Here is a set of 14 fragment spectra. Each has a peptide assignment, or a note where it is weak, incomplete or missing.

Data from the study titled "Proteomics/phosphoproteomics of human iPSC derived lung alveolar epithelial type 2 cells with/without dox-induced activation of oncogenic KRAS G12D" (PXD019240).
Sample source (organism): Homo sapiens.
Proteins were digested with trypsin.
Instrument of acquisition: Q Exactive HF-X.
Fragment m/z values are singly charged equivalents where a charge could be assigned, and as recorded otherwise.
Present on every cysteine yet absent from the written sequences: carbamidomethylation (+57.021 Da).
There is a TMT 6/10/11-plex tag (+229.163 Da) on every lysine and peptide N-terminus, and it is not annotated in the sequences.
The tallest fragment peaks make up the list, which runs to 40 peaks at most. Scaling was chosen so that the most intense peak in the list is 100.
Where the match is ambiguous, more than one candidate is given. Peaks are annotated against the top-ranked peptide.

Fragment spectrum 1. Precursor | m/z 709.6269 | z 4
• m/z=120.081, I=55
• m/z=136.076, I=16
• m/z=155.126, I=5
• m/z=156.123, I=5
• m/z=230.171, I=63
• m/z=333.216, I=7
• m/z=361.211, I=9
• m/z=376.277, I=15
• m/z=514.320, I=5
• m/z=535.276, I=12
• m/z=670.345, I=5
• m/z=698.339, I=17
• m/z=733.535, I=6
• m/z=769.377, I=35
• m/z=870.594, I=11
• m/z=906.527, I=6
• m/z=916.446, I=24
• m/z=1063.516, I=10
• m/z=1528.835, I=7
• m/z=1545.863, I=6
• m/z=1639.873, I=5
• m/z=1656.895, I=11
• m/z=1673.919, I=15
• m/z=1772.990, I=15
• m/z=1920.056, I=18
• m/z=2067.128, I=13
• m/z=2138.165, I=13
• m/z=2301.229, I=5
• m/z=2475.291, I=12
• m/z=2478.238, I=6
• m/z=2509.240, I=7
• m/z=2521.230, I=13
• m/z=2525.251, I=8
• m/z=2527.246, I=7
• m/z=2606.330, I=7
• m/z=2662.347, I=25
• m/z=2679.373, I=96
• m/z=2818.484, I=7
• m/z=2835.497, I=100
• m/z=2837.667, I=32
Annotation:
y1	376.277
y2	733.535
y3	870.594
y8	1545.863
y9	1673.919
y10	1772.990
y11	1920.056
y12	2067.128
y13	2138.165
y14	2301.229
y16	2475.291
b1	361.211
b3	535.276
b4	698.339
b5	769.377
b6	916.446
b7	1063.516
y8-NH3	1528.835
y9-NH3	1656.895
a1	333.216
a4	670.345
parent	2835.497
F immonium	120.081
Y immonium	136.076
cleaved tag	230.171
Candidate: MSSYAFFVQTCREEHKK, fairly confident
Error: -1.1 ppm
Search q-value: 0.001

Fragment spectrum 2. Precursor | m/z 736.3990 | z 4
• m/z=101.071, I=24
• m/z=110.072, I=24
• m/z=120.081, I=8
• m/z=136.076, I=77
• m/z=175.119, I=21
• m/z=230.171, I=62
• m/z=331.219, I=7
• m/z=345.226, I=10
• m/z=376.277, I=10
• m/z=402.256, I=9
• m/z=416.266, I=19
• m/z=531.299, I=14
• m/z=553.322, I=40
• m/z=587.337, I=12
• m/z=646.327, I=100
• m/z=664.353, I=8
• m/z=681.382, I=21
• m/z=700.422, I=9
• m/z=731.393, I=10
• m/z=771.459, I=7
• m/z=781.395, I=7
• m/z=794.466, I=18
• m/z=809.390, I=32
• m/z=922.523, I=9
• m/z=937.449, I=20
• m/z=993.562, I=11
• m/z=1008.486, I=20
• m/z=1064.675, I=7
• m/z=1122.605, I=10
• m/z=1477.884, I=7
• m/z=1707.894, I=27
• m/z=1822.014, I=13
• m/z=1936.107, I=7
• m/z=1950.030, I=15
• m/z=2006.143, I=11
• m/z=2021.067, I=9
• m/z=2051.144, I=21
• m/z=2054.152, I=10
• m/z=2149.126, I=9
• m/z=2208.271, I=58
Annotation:
y1	175.119
y3	345.226
y4	416.266
y5	553.322
y6	681.382
y7	794.466
y8	922.523
y9	993.562
y10	1122.605
y14	1822.014
y16	2006.143
b1	331.219
b2	402.256
b3	531.299
b4	646.327
b5	809.390
b6	937.449
b7	1008.486
b11	1707.894
b13	1950.030
b14	2021.067
b15	2149.126
y6-NH3	664.353
a5	781.395
NKD internal	587.337
LNKD internal	700.422
Q immonium	101.071
H immonium	110.072
Y immonium	136.076
cleaved tag	230.171
Candidate: TAEDYQALNKDIEAQLQHAGLR, confident
Error: +0.2 ppm
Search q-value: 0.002
Source protein: GDH/6PGL endoplasmic bifunctional protein (H6PD, O95479)

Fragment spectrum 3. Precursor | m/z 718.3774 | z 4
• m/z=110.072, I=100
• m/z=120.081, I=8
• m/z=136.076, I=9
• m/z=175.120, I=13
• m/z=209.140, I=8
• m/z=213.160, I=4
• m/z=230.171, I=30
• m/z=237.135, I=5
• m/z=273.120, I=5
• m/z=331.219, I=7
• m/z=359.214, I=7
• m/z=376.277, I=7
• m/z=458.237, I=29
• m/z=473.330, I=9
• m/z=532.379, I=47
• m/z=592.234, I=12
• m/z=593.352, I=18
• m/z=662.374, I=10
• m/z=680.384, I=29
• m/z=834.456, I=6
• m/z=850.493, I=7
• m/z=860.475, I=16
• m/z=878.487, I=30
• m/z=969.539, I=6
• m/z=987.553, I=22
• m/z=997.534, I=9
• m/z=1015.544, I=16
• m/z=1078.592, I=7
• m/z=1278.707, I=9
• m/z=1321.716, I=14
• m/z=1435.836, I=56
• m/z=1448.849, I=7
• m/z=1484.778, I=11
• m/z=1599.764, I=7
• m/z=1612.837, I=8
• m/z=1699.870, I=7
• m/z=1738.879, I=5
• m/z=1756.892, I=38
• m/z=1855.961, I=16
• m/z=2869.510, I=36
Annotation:
y1	175.120
y2	532.379
y7	1078.592
y10	1321.716
y11	1484.778
y13	1612.837
y14	1699.870
y15	1756.892
y16	1855.961
b1	331.219
b3	593.352
b4	680.384
b6	878.487
b7	1015.544
y15-H2O	1738.879
b4-H2O	662.374
b6-H2O	860.475
b7-H2O	997.534
a6	850.493
a7	987.553
HV-CO internal	209.140
HV internal	237.135
GSGA internal	273.120
H immonium	110.072
Y immonium	136.076
cleaved tag	230.171
Candidate: TYVSPTHVGSGAYGSVCSAIDKR, confident
Error: +0.2 ppm
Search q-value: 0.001
Source protein: Mitogen-activated protein kinase 13 (MAPK13, O15264)

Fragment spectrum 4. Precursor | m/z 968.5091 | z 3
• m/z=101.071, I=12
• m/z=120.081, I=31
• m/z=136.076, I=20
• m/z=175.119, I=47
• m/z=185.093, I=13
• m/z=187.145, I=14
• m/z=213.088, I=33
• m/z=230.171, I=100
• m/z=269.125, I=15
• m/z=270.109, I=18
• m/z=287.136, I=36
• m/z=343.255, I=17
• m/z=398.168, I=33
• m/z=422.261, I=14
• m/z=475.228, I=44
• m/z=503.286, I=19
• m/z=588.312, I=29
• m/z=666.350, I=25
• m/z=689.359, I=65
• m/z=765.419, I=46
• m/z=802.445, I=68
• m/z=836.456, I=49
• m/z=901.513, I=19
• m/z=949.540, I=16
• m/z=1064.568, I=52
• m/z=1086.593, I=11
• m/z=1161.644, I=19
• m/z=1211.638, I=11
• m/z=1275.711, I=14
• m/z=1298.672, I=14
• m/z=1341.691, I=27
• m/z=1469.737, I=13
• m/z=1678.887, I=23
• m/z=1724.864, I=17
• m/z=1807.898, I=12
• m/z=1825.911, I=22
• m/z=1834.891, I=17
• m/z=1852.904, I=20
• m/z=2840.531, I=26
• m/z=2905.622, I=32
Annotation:
y1	175.119
y9	1064.568
y10	1161.644
b7-CH4SO	1275.711
b11-CH4SO	1678.887
b11-H2O	1724.864
Q immonium	101.071
F immonium	120.081
Y immonium	136.076
cleaved tag	230.171
Candidate: M[+15.9949]YQKGQETSTNPIASIFAWTR, tentative

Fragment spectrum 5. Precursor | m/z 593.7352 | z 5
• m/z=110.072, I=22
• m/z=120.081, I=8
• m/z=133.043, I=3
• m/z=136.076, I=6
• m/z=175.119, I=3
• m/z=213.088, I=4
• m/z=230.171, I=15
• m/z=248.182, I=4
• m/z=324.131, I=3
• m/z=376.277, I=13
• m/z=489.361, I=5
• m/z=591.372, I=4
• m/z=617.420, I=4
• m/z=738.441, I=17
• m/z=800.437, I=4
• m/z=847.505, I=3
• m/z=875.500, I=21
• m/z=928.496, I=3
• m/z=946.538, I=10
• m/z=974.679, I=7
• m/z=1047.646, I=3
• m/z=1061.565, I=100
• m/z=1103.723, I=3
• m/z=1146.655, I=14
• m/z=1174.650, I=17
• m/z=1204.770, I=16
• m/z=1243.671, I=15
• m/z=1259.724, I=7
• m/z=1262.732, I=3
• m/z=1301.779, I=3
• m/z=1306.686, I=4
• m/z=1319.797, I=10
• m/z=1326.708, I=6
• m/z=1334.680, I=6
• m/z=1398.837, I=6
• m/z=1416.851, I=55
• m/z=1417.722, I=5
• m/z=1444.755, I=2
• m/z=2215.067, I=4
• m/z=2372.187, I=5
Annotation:
y1	376.277
y2	489.361
y3	617.420
y4	974.679
y5	1103.723
y6	1204.770
y7	1319.797
y8	1416.851
b3	591.372
b4	738.441
b5	875.500
b6	946.538
b7	1061.565
b8	1174.650
b9	1334.680
y7-H2O	1301.779
y8-H2O	1398.837
b10-H2O	1417.722
a5	847.505
a8	1146.655
a9	1306.686
PD internal	213.088
HAD internal	324.131
PDTEK internal	800.437
PDTEKQ internal	928.496
H immonium	110.072
F immonium	120.081
C(cam) immonium	133.043
cleaved tag	230.171
Candidate: LFTFHADICTLPDTEKQIK, confident
Error: -0.1 ppm
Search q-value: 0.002
Source protein: Albumin (ALB, P02769)

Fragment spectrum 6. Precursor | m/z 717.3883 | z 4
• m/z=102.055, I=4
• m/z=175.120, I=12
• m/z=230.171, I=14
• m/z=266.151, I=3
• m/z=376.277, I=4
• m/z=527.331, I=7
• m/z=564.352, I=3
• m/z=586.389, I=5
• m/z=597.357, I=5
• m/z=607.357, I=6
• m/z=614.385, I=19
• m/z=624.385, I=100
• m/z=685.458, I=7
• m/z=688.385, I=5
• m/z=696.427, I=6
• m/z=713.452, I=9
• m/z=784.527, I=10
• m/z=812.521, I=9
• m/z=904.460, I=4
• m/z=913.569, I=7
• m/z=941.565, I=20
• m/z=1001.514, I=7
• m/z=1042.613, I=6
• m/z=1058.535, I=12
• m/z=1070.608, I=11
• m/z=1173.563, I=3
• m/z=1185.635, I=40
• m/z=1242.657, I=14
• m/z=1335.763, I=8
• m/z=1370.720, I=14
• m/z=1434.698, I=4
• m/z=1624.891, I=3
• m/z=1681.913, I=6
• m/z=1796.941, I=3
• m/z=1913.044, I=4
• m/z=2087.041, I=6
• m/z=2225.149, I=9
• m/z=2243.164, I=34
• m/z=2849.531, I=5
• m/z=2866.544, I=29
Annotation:
y1	175.120
y5	527.331
y6	624.385
y13	1624.891
y14	1681.913
y15	1796.941
b3	614.385
b4	713.452
b5	812.521
b6	941.565
b7	1070.608
b8	1185.635
b9	1242.657
b13	1913.044
b16	2243.164
y6-NH3	607.357
b3-NH3	597.357
b4-NH3	696.427
b16-H2O	2225.149
a3	586.389
a4	685.458
a5	784.527
a6	913.569
a7	1042.613
parent	2866.544
PPA internal	266.151
KSQD internal	688.385
E immonium	102.055
cleaved tag	230.171
Candidate: RVEVVEEDGPSEKSQDPPALAR, confident
Error: +0.1 ppm
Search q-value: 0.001
Source protein: Zinc finger protein 185 (ZNF185, O15231)

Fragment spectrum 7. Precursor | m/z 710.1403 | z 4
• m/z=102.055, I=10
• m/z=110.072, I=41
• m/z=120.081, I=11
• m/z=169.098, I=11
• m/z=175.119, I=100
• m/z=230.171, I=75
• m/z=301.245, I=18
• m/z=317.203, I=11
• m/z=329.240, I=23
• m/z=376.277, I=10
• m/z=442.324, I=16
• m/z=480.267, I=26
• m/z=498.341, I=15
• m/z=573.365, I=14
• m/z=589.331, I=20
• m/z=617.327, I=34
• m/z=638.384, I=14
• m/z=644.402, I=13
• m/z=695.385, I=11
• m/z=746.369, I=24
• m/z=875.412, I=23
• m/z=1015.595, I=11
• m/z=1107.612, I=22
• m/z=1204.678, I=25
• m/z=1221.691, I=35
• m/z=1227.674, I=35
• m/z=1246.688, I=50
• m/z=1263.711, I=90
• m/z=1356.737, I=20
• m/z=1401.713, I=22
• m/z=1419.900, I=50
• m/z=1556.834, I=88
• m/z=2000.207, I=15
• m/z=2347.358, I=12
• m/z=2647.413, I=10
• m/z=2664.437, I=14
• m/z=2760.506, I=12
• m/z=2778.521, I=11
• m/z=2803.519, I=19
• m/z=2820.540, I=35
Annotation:
y1	175.119
b1	329.240
b2	442.324
b3	573.365
b4	644.402
b7	1015.595
b9	1227.674
b12	1556.834
y11-H2O	1263.711
a1	301.245
cleaved tag	230.171
Candidate: VLMATNRPDTLDPALMRPGRLDR, fairly confident
Error: -1.6 ppm
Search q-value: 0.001
Source protein: 26S proteasome regulatory subunit 7 (PSMC2, P35998)

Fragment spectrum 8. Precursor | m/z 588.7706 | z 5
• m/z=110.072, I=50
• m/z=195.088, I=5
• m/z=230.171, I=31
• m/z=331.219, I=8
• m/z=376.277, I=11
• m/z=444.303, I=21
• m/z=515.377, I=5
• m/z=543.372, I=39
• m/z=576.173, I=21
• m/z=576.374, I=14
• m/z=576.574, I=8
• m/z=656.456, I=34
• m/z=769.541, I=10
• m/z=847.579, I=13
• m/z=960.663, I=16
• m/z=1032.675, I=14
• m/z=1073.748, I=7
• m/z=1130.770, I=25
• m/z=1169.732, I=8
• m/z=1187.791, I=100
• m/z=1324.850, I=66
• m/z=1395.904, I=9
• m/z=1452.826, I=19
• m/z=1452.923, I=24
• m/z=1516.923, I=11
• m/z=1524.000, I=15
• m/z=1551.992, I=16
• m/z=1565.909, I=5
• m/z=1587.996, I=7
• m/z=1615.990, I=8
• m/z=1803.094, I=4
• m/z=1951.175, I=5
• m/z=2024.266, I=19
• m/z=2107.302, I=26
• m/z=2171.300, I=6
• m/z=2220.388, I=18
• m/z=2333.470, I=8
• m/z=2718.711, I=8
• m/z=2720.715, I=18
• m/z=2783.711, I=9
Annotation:
y1	376.277
y3	847.579
y4	960.663
y5	1073.748
y6	1130.770
y7	1187.791
y8	1324.850
y13	2024.266
y14	2171.300
b1	331.219
b2	444.303
b3	543.372
b4	656.456
b5	769.541
b10	1516.923
b11	1615.990
y14-CH4SO	2107.302
y15-CH4SO	2220.388
y16-CH4SO	2333.470
b9-CH4SO	1395.904
b10-CH4SO	1452.923
b11-CH4SO	1551.992
b14-CH4SO	1803.094
a3	515.377
a11	1587.996
HG internal	195.088
H immonium	110.072
cleaved tag	230.171
Candidate: TLVLLM[+15.9949]GKEGVHGGLINKK, confident
Error: -0.4 ppm
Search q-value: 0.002
Source protein: Profilin-1 (PFN1, P07737)

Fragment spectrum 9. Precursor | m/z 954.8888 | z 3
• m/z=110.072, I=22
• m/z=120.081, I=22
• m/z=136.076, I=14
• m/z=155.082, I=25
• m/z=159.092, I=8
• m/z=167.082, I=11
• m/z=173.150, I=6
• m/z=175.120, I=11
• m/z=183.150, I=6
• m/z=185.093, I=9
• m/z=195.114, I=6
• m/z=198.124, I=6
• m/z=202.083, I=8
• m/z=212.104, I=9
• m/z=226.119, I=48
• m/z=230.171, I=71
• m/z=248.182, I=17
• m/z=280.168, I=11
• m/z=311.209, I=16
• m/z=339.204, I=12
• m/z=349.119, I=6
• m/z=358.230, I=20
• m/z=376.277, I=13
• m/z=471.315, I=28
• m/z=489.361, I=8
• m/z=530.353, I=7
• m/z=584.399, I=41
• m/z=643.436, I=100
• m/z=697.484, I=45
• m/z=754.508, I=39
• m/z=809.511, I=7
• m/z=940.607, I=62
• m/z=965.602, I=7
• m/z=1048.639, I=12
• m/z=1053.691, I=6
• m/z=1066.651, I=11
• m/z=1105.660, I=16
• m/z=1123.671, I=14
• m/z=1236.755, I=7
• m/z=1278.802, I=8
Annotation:
y2	489.361
y4	643.436
y7	940.607
y8	1053.691
y11	1278.802
b1	358.230
b2	471.315
b3	584.399
b4	697.484
b5	754.508
b7	965.602
b8	1066.651
b9	1123.671
b10	1236.755
b8-H2O	1048.639
b9-H2O	1105.660
GP internal	155.082
PS-H2O internal	167.082
PS internal	185.093
SGG internal	202.083
PN internal	212.104
PGA internal	226.119
PGAL internal	339.204
SGGM[+15.9949] internal	349.119
PSLPGK internal	809.511
cleaved tag	230.171
Candidate: QILLGPNTGLSGGM[+15.9949]PGALPSLPGKI, confident
Error: -0.3 ppm
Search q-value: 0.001
Source protein: Mitochondrial import receptor subunit TOM22 homolog (TOMM22, Q9NS69)

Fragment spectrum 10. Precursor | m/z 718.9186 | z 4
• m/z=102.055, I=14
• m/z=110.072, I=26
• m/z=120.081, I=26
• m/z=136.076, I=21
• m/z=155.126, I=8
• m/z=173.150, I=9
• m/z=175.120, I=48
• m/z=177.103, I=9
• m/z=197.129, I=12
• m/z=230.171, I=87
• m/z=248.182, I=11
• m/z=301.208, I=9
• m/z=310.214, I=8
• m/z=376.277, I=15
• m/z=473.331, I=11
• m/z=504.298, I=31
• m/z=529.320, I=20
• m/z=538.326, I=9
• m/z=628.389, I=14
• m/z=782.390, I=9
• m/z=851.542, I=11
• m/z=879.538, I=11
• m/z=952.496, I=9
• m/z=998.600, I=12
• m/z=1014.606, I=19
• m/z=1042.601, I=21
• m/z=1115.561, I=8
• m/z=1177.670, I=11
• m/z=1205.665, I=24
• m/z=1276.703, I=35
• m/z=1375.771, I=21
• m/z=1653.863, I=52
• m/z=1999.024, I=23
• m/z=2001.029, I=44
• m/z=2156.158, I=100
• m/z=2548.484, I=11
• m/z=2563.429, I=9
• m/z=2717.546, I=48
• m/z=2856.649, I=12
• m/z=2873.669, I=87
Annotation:
y1	175.120
y6	998.600
b1	301.208
b3	529.320
b4	628.389
E immonium	102.055
H immonium	110.072
Y immonium	136.076
cleaved tag	230.171
Candidate: ALDVIQAGKEYVEHTVKER, fairly confident
Error: +0.9 ppm
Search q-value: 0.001
Source protein: DnaJ homolog subfamily C member 8 (DNAJC8, O75937)

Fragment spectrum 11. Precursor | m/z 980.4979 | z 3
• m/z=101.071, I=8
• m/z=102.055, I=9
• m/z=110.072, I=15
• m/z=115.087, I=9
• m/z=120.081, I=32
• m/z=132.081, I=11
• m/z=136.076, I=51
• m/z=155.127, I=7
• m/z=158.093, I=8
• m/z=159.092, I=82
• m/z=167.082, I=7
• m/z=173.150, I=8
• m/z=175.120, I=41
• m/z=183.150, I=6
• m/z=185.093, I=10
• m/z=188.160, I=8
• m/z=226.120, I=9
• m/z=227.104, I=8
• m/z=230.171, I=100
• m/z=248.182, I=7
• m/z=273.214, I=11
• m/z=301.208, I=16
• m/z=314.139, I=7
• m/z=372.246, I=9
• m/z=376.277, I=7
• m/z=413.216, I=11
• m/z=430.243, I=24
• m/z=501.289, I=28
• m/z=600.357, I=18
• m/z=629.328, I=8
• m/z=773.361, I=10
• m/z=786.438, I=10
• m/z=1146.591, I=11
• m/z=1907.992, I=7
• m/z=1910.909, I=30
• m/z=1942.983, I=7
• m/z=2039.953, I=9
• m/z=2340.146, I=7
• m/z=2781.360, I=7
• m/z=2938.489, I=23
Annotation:
y1	175.120
y4	430.243
y14	1907.992
b1	301.208
b2	372.246
b3	501.289
b4	600.357
b5	786.438
b12	1942.983
b15	2340.146
y1-NH3	158.093
y4-NH3	413.216
a1	273.214
PS-H2O internal	167.082
PS internal	185.093
E immonium	102.055
F immonium	120.081
Y immonium	136.076
W immonium	159.092
cleaved tag	230.171
Candidate: AAEVWMDEYKNFYYAAVPSAR, confident
Error: -0.4 ppm
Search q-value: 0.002
Source protein: Polypeptide N-acetylgalactosaminyltransferase 2 (GALNT2, Q10471)

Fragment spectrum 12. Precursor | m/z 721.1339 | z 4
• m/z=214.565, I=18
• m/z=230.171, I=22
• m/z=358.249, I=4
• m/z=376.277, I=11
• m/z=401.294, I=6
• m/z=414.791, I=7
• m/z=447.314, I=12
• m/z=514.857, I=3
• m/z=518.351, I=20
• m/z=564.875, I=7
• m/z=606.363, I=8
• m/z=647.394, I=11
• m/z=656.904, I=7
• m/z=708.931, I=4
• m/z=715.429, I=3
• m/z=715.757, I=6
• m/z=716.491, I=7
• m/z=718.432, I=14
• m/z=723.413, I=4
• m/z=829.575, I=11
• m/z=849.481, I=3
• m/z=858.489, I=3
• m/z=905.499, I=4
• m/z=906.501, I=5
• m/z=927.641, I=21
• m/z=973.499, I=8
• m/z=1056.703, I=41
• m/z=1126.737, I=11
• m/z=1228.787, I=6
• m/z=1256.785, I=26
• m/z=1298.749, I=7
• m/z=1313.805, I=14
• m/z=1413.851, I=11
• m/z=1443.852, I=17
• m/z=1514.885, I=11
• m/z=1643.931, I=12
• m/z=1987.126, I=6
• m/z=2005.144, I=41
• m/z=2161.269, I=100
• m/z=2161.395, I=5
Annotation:
b7^2	606.363
b8	1298.749
b9^2	723.413
y8-CH4SO	973.499
cleaved tag	230.171
Candidate: KVAPQNDSFGTQLPPM[+15.9949]HQQQR, tentative

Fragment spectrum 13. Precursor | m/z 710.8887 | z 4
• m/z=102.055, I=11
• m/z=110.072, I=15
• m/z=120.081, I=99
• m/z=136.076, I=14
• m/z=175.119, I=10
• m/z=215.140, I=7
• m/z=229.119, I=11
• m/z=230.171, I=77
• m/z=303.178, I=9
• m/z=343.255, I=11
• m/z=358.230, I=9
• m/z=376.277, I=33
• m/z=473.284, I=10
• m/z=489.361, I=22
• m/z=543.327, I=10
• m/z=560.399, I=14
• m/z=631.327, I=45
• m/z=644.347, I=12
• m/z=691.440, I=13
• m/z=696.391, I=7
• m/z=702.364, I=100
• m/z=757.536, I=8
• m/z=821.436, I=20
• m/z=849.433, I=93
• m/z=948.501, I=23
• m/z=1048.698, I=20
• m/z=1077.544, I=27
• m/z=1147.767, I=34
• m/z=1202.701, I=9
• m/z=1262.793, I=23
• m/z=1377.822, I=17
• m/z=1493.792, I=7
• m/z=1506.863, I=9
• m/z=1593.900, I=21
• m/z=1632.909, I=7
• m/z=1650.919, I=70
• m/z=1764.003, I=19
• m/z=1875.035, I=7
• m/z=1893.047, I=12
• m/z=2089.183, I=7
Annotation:
y1	376.277
y2	489.361
y3	560.399
y4	691.440
y5	1048.698
y6	1147.767
y7	1262.793
y8	1377.822
y9	1506.863
y10	1593.900
y11	1650.919
y12	1764.003
y13	1893.047
b1	358.230
b4	631.327
b5	702.364
b6	849.433
b7	948.501
b8	1077.544
y11-H2O	1632.909
y13-H2O	1875.035
a6	821.436
VE internal	229.119
E immonium	102.055
F immonium	120.081
cleaved tag	230.171
Candidate: QSGEAFVELGSEDDVKMALK, confident
Error: +0.4 ppm
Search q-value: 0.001
Source protein: Heterogeneous nuclear ribonucleoprotein F (HNRNPF, P52597)

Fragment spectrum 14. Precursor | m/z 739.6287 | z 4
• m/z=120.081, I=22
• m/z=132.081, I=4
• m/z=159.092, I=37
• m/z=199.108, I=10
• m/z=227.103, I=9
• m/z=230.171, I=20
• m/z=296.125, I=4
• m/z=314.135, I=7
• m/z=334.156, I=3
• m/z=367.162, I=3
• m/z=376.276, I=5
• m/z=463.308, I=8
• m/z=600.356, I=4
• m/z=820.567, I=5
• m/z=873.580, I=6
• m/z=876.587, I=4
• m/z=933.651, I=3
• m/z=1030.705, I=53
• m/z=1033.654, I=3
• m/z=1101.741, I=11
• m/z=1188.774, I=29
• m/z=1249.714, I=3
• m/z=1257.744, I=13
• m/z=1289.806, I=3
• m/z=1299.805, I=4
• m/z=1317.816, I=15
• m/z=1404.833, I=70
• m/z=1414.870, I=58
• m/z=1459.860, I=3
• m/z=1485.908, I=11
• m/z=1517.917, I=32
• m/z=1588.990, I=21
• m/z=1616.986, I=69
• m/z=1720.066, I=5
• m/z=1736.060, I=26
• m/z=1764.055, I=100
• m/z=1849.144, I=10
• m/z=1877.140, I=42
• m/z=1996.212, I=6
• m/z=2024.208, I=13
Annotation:
b3	600.356
F immonium	120.081
W immonium	159.092
cleaved tag	230.171
Candidate: QIELACDSQEDVDSWKASFLR, tentative